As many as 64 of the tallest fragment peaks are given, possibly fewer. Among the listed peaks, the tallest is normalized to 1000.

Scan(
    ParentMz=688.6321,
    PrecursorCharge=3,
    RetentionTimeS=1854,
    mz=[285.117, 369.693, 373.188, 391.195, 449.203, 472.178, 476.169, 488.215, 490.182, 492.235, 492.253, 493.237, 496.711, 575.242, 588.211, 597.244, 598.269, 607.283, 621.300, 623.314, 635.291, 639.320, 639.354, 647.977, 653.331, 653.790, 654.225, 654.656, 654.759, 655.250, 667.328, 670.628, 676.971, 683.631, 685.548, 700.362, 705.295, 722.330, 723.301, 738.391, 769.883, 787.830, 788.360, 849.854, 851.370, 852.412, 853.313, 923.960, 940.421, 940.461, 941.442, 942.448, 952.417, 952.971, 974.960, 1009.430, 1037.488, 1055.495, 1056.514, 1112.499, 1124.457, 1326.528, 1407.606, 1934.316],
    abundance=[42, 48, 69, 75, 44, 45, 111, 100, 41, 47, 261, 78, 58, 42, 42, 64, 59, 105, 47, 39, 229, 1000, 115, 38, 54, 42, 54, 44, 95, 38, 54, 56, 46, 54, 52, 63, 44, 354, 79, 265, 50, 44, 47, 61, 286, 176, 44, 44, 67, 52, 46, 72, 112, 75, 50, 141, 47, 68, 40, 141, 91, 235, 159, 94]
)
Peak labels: [(391.20, "y3 +SER"), (492.24, "y4 +T"), (639.32, "y5 +F"), (738.39, "y6 +V"), (369.69, "y6++"), (940.42, "y8 +SD"), (1055.50, "y9 +D"), (1112.50, "y10 +G"), (607.28, "y11++ +T"), (373.19, "b3 +RTD"), (488.22, "b4 +D"), (635.29, "b5 +F"), (722.33, "b6 +S"), (851.37, "b7 +E"), (952.42, "b8 +T"), (1009.43, "b9 +G"), (1124.46, "b10 +D"), (1326.53, "b12 +SD"), (621.30, "y5-H2O"), (598.27, "y11-H2O++"), (705.30, "b6-NH3"), (496.71, "b9-NH3++"), (597.24, "b11-H2O++"), (654.76, "b12-H2O++"), (655.25, "b12-NH3++"), (1407.61, "b13-H2O")]
Peptide call: RTDDFSETGDSDVFTSER
Reliability: 0.99
Lower-ranked matches: -
Modifications: none
Calculated mass: 2062.8716 Da
Bonds covered: 12 of 17
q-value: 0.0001
Order not fixed by the main ion series: R1-D3, S11-D12, S16-R18

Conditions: The biological material was derived from Arabidopsis thaliana. Sample details: material: seedlings; time: 10 days; extract: anti-GFP immunoprecipitation. Cleaved with trypsin. Acquisition: CID on timsTOF Pro.